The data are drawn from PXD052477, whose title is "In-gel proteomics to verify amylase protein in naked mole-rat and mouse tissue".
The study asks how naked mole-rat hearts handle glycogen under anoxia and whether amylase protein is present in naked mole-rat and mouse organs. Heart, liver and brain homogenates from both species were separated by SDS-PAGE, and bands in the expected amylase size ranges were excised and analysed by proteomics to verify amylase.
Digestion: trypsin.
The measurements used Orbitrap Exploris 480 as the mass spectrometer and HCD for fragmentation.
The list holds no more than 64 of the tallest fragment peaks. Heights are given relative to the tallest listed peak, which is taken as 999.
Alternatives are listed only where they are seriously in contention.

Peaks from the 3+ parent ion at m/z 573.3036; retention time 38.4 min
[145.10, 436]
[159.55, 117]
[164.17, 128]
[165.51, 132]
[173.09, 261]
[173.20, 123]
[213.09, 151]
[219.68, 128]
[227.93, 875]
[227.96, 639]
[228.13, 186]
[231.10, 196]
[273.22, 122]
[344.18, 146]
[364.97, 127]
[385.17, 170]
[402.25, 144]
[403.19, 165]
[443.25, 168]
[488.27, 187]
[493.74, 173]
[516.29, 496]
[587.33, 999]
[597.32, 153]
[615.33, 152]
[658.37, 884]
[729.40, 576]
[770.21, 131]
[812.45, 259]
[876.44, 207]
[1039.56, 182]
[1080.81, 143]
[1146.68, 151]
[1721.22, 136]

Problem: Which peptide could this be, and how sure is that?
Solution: TATEIVVQM(ox)AAANGIGR, very strong, 99%

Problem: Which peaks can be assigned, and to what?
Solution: y4+ 402.25 | y5+ 516.29 | y6+ 587.33 | y7+ 658.37 | y8+ 729.40 | y9+ 876.44 | b2+ 173.09 | b4+ 403.19 | b6+ 615.33 | b4-H2O+ 385.17 | b6-H2O+ 597.32 | a2+ 145.10 | TE-H2O internal 213.09 | VQ internal 228.13 | TE internal 231.10 | TEI internal 344.18

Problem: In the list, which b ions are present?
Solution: b2, b4 and b6.

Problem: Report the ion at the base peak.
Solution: The peak at m/z 587.33 belongs to y6+, i.e. the last 6 residues (ANGIGR), charge 1+.

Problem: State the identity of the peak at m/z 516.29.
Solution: m/z 516.29 = y5+; the last 5 residues (NGIGR), charge 1+.

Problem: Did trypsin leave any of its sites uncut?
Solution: None.